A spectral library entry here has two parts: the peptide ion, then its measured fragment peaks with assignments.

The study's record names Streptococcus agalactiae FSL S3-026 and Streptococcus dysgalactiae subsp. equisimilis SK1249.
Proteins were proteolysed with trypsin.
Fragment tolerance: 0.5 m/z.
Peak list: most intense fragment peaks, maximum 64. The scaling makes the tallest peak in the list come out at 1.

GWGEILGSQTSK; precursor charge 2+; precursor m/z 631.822
BEGIN PEAKS
1029.47 0.067 [b10]
1020.55 0.103 [y10 isotope]
1019.50 0.219 [y10]
868.71 0.100
834.52 0.080 [y8 isotope]
833.47 0.208 [y8]
800.60 0.067
767.96 0.090
762.38 0.067
730.27 0.078
729.22 0.065
722.39 0.081
721.38 0.203 [y7 isotope]
720.39 0.507 [y7]
716.52 0.129
715.68 0.162
713.41 0.150 [b7]
690.48 0.129
658.42 0.065
657.44 0.194 [b6 isotope]
656.32 0.573 [b6]
638.23 0.078 [b6-H2O]
623.43 0.243
622.63 0.615 [p-H2O²⁺]
621.60 0.398
620.60 0.241
619.63 0.302
618.38 0.396
617.48 0.366
616.45 0.576
615.56 0.331
614.47 0.458
613.53 0.280
612.30 0.169
611.30 0.253
610.08 0.150
609.19 0.134
608.33 0.346 [y6 isotope]
607.31 1.000 [y6]
606.35 0.104
605.40 0.079
604.36 0.115
603.51 0.112
602.60 0.193
598.52 0.075
597.49 0.068
594.46 0.087
591.38 0.065
590.20 0.075 [y6-NH3]
577.26 0.119
567.45 0.084
562.56 0.064
558.21 0.062
550.32 0.187 [y5]
545.45 0.111
544.42 0.254
543.30 0.292 [b5]
525.30 0.127 [b5-H2O]
515.33 0.079 [a5]
510.49 0.069 [y10²⁺]
463.30 0.086 [y4]
430.17 0.080 [b4]
335.17 0.065 [y3]
244.06 0.103 [b2]
END PEAKS
Conf.: near certain